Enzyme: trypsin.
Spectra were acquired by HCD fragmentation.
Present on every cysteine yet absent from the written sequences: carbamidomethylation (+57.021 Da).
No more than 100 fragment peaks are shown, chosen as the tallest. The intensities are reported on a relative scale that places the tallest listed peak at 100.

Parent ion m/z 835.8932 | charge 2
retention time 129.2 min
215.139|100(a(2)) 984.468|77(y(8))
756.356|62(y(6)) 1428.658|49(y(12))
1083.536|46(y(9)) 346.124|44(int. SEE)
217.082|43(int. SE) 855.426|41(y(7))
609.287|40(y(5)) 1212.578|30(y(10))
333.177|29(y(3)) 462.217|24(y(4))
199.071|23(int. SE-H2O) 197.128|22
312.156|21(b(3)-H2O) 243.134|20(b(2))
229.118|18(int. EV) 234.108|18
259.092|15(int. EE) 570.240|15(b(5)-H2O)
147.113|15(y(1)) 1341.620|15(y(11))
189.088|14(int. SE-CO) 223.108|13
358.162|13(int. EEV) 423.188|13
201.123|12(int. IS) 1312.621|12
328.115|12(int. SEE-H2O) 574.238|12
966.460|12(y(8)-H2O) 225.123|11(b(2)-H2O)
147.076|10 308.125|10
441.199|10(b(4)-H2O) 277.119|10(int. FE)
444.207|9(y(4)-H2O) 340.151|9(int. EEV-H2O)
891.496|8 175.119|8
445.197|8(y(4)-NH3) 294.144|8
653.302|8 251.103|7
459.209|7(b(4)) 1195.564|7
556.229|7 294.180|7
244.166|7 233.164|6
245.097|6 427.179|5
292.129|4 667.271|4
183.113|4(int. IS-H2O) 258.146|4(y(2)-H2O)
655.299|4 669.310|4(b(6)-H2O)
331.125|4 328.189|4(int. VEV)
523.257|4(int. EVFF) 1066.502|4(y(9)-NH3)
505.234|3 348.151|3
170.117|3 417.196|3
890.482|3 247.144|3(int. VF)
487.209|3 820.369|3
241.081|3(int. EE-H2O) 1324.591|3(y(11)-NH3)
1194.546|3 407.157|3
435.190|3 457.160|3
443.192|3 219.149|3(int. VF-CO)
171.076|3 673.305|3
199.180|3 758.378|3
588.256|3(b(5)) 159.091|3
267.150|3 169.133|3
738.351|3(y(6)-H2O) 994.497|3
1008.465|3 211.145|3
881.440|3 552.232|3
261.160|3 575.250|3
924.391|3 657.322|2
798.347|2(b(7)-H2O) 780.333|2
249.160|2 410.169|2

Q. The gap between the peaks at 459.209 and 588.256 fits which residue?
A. The gap is 129.047, which matches glutamate (E), residue mass 129.043.

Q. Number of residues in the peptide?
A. It has 14 residues.

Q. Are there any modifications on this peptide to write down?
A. None.

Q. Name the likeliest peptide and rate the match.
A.
1) EISEEVEVFFEGEK - 0.99

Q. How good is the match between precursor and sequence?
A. Referenced to the computed m/z of 835.8934, the error is -0.3 ppm.